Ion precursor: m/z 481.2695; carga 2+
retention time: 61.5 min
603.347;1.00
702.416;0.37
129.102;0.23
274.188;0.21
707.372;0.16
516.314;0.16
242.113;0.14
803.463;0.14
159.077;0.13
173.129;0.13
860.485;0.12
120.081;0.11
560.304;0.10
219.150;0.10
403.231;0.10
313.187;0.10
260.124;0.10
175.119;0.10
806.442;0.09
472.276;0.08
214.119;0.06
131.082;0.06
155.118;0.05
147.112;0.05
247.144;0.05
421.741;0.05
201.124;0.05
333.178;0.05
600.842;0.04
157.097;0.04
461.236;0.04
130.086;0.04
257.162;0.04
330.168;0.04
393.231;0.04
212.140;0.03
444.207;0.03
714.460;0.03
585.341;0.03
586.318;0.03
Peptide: TGTVSLEVR
How sure: 99%
Alternative assignments: none in contention
Modifications: none
Monoisotopic mass: 960.5240 Da
Precursor error: +0.5 ppm
Explained intensity: 67%
Bond coverage: 8 of 8
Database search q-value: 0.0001
Protein: Fatty acid synthase (FASN, P49327)
Residues: 928-936
Order taken from the database: none
Identified fragments:
  603.347 y5
  702.416 y6
  274.188 y2
  516.314 y4
  242.113 b3-H2O
  803.463 y7
  159.077 b2
  173.129 TV-CO internal
  860.485 y8
  403.231 y3
  260.124 b3
  175.119 y1
  131.082 a2
  421.741 y8-H2O++
  201.124 TV internal
  257.162 y2-NH3
  330.168 SLE internal
  393.231 y7-H2O++
  585.341 y5-H2O
  586.318 y5-NH3

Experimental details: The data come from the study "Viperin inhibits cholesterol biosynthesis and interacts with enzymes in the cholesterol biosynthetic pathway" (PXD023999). Sample species: Homo sapiens. Experimental condition: strain: HEK293T; material: cells; genotype: 3x-FLAG empty vector; treatment: anti-FLAG pull-down; extract: anti-FLAG immunoprecipitation. Digest: trypsin. Spectra from Orbitrap Fusion, fragmentation method HCD.